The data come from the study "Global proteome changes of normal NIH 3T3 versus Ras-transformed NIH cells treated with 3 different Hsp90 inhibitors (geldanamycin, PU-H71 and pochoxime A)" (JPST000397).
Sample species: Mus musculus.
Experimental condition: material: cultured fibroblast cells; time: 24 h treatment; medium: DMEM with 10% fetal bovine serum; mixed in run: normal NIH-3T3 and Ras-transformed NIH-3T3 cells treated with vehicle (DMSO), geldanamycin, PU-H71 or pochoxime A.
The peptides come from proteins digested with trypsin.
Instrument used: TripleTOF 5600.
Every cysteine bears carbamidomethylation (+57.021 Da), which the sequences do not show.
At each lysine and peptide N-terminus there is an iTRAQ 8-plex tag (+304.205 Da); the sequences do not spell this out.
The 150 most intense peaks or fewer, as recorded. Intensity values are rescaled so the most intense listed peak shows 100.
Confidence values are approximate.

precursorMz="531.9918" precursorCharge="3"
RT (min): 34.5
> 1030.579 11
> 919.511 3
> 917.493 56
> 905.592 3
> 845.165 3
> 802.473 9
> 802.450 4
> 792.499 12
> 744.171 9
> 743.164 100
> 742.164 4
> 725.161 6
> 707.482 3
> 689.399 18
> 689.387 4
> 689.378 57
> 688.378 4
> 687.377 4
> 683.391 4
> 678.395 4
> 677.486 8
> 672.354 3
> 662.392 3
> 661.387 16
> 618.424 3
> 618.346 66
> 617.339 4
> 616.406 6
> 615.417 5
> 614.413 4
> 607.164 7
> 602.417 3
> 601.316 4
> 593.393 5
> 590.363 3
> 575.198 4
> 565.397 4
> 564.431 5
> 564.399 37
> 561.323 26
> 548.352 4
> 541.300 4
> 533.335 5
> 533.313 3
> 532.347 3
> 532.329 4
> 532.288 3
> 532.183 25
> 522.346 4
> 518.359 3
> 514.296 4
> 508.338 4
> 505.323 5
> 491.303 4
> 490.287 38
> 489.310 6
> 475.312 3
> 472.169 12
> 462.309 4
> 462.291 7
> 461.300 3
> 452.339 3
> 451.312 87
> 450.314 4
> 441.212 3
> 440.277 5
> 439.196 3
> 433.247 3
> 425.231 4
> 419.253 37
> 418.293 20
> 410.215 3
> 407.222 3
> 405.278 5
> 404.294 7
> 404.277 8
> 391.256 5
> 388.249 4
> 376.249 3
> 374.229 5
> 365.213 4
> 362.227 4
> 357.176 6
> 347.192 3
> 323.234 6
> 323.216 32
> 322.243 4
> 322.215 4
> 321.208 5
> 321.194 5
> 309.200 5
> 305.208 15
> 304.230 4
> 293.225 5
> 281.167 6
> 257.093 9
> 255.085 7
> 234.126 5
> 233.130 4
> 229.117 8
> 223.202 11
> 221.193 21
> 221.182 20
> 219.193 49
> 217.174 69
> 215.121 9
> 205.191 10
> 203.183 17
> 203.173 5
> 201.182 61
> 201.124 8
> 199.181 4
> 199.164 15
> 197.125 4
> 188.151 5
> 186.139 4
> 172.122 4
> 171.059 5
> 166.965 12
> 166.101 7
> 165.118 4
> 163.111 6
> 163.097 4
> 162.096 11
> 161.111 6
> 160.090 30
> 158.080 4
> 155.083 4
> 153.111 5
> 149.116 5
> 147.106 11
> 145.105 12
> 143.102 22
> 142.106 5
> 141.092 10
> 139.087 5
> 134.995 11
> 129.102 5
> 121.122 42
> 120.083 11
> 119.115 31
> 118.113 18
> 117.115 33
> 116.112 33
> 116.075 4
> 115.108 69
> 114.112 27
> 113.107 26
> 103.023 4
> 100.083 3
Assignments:
  451.312 y1
  564.399 y2
  677.486 y3
  792.499 y4
  905.592 y5
  419.253 b1
  490.287 b2
  561.323 b3
  618.346 b4
  689.378 b5
  802.473 b6
  917.493 b7
  1030.579 b8
  388.249 y4-NH3 2+
  601.316 b4-NH3
  672.354 b5-NH3
  391.256 a1
  462.291 a2
  661.387 a5
  357.176 int(GALD)
  305.208 intact tag
  113.107 reporter ion
  114.112 reporter ion
  115.108 reporter ion
  116.112 reporter ion
  117.115 reporter ion
  118.113 reporter ion
  119.115 reporter ion
  121.122 reporter ion
  565.397 y2 13C
  662.392 a5 13C
Candidates, best first: {"NAAGALDLLK": "high"}
PTMs: only the fixed ones; Error: -11.0 ppm; Explained intensity: 43%; Backbone bonds with an ion: 9 of 9; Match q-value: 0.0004; Protein: Transcription elongation factor A protein 1 (Tcea1, P10711); Position in protein: 20-29; Species: Mus musculus